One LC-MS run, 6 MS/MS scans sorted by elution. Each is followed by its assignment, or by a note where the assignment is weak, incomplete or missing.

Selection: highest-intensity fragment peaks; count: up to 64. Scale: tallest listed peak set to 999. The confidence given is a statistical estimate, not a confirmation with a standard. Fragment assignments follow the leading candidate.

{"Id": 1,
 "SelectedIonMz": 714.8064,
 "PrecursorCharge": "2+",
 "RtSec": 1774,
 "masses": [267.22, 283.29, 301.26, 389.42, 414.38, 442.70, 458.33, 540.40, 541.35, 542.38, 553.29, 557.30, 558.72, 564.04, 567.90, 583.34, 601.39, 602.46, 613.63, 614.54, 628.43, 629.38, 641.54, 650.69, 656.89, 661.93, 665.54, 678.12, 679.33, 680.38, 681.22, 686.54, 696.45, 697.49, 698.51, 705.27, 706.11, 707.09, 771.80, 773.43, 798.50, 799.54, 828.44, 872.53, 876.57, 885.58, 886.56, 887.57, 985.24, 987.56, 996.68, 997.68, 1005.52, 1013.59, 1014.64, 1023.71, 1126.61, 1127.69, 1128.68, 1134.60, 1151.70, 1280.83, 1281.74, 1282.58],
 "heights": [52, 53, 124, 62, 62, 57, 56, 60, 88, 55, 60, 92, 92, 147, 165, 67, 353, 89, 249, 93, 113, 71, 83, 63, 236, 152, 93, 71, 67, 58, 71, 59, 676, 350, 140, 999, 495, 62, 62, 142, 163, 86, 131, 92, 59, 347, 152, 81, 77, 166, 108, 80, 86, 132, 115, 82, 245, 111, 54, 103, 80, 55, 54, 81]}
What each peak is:
y5 601.39
y5^2 301.26
y7 876.57
y8 1005.52
y9 1134.60
y9^2 567.90
y10^2 641.54
b4 553.29
b6 828.44
b10 1282.58
y5-H2O 583.34
y8-H2O 987.56
a2 267.22
y5 M+1 602.46
Likeliest peptide: FFEEC(cam)DPNKDK [80%]

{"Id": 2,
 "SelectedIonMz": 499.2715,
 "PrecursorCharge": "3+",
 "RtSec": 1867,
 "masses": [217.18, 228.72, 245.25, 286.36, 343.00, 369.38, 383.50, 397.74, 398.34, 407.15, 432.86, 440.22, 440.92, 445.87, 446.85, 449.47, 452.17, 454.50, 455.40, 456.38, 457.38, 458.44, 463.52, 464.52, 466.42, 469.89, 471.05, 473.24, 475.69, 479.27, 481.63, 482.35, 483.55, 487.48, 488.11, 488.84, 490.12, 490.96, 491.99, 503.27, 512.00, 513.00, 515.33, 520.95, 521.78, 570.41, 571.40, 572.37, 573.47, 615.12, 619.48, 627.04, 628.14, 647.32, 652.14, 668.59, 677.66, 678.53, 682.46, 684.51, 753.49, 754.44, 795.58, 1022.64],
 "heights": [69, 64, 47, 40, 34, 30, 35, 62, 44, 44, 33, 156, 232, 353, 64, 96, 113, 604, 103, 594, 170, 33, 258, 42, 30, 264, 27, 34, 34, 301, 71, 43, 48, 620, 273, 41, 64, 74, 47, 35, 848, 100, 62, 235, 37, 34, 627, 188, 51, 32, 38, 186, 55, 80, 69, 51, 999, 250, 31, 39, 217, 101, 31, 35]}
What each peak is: none made
Likeliest peptide: unknown

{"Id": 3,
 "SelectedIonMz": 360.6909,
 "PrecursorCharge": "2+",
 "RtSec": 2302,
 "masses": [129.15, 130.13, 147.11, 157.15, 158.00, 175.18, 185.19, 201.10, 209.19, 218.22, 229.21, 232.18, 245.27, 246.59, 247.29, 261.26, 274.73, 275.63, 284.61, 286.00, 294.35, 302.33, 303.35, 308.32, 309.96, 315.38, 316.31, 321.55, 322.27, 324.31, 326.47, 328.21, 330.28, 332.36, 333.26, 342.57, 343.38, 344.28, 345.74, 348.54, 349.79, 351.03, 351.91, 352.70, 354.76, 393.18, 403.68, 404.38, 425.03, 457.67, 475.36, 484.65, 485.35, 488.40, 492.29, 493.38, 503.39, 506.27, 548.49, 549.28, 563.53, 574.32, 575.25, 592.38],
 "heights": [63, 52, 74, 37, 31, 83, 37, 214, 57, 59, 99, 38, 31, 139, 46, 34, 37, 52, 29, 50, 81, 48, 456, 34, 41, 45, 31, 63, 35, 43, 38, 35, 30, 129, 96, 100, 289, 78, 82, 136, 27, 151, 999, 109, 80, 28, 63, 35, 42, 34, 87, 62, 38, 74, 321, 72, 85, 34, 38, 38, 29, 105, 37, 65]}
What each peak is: none made
Likeliest peptide: none found

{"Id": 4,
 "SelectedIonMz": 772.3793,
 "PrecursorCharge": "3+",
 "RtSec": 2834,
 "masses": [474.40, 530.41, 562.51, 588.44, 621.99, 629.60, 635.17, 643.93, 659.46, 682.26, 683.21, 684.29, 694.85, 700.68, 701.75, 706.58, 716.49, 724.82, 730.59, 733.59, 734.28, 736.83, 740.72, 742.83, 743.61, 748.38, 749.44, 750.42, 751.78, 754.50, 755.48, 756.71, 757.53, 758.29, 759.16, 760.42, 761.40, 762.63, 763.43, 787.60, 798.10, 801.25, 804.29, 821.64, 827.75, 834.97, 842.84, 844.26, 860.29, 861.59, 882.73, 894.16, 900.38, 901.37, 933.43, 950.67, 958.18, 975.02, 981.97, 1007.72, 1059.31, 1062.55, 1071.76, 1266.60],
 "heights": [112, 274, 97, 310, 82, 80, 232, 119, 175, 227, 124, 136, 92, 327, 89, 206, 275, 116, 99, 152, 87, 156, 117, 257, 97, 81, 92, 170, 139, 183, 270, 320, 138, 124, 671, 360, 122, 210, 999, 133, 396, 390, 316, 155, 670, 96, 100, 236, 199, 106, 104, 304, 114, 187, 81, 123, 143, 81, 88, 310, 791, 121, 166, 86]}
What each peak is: none made
Likeliest peptide: no confident match

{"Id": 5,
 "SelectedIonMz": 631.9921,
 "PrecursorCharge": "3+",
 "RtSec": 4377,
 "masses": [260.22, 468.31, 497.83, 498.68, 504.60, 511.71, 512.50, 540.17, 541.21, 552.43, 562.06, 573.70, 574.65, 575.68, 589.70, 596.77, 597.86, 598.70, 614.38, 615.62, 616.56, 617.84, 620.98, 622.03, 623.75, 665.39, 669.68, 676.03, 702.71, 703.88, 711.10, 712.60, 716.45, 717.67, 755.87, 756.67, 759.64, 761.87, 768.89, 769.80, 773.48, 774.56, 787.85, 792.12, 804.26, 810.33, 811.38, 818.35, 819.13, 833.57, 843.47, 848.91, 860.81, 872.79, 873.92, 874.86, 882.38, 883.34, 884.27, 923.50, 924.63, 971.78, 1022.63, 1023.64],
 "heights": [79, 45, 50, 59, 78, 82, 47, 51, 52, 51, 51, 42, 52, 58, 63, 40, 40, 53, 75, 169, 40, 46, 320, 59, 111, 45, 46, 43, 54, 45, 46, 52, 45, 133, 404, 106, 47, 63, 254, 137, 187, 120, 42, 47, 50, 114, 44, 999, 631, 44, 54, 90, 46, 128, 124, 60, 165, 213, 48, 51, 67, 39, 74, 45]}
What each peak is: none made
Likeliest peptide: no peptide assigned

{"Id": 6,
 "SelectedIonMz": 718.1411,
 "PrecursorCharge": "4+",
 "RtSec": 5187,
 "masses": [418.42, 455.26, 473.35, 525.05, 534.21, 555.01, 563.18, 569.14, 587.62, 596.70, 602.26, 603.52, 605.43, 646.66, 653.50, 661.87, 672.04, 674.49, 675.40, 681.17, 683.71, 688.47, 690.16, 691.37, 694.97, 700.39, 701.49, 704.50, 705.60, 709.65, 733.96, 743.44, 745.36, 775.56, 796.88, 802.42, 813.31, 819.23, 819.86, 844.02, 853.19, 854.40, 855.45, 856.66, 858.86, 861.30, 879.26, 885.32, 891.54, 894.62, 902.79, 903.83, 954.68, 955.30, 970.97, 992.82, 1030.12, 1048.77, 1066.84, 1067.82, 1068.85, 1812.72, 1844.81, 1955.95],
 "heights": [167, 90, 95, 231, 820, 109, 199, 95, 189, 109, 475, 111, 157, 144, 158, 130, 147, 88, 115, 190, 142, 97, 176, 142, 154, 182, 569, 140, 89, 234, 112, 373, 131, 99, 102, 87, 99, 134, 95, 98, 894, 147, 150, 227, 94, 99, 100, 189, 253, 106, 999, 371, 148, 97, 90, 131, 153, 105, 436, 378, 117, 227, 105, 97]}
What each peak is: none made
Likeliest peptide: unidentified

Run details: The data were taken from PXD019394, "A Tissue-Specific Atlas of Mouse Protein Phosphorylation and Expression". Sample: Mus musculus. Conditions of this sample: run type: fraction series; material: brain; extract: whole proteome, in-gel tryptic digest; fraction: 5. The digestion used trypsin. Instrument and fragmentation method: LTQ Orbitrap, CID. Fragment masses are of low resolution, good to about 0.5 m/z.